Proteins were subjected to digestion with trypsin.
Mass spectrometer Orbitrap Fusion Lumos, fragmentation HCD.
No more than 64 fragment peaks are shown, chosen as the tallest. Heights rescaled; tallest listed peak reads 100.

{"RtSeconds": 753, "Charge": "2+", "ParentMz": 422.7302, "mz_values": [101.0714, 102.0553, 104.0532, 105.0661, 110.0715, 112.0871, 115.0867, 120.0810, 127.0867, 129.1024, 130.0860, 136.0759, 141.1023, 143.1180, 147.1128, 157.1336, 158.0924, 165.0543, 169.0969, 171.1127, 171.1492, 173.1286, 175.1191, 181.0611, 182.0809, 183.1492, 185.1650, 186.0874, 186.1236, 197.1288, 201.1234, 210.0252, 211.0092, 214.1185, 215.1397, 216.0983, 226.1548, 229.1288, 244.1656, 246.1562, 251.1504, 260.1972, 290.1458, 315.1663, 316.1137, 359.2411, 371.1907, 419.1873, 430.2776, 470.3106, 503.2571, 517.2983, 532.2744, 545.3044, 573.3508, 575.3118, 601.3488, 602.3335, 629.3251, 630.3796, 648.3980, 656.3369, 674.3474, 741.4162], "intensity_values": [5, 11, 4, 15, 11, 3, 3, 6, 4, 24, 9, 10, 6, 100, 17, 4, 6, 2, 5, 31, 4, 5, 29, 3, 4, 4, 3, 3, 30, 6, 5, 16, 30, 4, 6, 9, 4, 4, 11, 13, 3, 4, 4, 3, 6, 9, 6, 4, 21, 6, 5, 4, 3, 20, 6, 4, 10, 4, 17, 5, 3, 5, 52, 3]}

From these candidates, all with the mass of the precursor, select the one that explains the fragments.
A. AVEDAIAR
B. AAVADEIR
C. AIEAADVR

Option A, AVEDAIAR.

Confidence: confident
Explained peaks: 102.0553 Imm-E, 112.0871 Imm-R-NH3, 143.1180 a2, 158.0924 y1-NH3, 171.1127 b2, 175.1191 y1, 229.1288 y2-NH3, 246.1562 y2, 316.1137 int(EDA), 359.2411 y3, 371.1907 int(DAIA), 430.2776 y4, 545.3044 y5, 656.3369 y6-H2O, 674.3474 y6